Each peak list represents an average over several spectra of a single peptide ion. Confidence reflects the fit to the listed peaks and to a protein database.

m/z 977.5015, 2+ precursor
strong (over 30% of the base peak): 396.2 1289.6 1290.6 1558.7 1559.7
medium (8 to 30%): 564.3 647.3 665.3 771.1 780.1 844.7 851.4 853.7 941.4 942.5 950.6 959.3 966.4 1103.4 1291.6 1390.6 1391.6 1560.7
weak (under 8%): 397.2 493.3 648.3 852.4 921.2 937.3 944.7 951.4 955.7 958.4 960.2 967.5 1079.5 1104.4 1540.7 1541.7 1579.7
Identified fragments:
b3	396.2
b3 iso1	397.2
b4	493.3
b5	564.3
b6-H2O	647.3
b6	665.3
y14-H2O²⁺	771.1
y14²⁺	780.1
y7	851.4
y7 iso1	852.4
y15²⁺	853.7
y8	966.4
y8 iso1	967.5
y9	1079.5
b10	1103.4
b10 iso1	1104.4
y11	1289.6
y11 iso1	1290.6
y12	1390.6
y12 iso1	1391.6
y14-H2O	1540.7
y14	1558.7
y14 iso1	1559.7
b14	1579.7
Proposed peptides:
* Q(pyro)HFPATPLLDYALEVEK [very strong]
Bonds covered: 9 of 16
From protein: ATP-citrate synthase (Acly, P16638)
Protein positions: 995-1011
Species: Rattus norvegicus
Order taken from the database: Q1-H2, P7-L8, Y11-E14, V15-K17

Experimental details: Organism(s): Rattus norvegicus. The experiment used CID for fragmentation. Fragment masses are of low resolution, good to about 0.5 m/z.